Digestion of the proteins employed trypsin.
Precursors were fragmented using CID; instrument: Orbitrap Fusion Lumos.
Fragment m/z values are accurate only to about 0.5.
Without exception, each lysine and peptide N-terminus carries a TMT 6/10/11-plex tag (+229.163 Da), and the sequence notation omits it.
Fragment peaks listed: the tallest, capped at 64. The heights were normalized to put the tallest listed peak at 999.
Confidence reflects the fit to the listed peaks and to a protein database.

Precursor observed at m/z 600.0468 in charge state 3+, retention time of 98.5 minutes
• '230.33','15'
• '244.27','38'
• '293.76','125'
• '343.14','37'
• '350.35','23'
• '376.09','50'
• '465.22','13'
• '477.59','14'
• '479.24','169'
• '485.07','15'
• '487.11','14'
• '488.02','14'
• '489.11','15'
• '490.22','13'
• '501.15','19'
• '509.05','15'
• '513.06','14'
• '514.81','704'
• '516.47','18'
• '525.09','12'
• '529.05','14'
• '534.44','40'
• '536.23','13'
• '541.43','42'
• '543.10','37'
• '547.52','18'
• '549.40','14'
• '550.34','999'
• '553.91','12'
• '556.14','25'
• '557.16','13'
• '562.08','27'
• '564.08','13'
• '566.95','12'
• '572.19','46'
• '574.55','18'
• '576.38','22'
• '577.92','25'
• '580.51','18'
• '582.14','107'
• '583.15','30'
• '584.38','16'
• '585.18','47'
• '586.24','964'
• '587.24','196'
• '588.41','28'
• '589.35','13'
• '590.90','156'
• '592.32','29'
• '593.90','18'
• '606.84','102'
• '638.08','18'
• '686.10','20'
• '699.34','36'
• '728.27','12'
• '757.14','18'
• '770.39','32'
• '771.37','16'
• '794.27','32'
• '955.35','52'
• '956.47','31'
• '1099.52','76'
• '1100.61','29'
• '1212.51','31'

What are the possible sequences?
IPSPLGYAAIPIK, probability 99%

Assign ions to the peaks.
y1 +K (376.09); y3 +PI (586.24); y3^2 (293.76); y4 +I (699.34); y4^2 (350.35); y5 +A (770.39); b1 +I (343.14); b6 (794.27); b7^2 +Y (479.24); b8^2 +A (514.81); b9 +A (1099.52); b9^2 (550.34); b10 +I (1212.51); b10^2 (606.84); y3 isotope (587.24); y5 isotope (771.37); b9 isotope (1100.61)

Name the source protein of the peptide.
Ribosomal RNA-processing protein 7 homolog A (RRP7A, Q9Y3A4), residues 17 to 29.

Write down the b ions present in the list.
b1, b6, b7, b8, b9 and b10.